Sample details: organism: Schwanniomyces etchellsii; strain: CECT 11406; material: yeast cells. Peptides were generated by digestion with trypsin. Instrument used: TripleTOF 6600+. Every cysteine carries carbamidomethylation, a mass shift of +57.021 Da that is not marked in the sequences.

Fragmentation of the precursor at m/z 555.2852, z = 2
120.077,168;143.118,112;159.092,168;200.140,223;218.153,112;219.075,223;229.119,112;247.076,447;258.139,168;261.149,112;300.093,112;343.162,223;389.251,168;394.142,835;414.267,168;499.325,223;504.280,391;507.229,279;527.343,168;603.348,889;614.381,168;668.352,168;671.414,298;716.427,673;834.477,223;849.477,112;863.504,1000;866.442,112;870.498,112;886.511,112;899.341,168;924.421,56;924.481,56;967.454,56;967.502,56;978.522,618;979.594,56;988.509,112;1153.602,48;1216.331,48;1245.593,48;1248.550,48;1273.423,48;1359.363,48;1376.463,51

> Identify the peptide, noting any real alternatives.
MDFIVDTIR
Confidence: 0.99

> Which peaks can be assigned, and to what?
389.251 -> y3+, 504.280 -> y4+, 603.348 -> y5+, 716.427 -> y6+, 863.504 -> y7+, 978.522 -> y8+, 247.076 -> b2+, 394.142 -> b3+, 507.229 -> b4+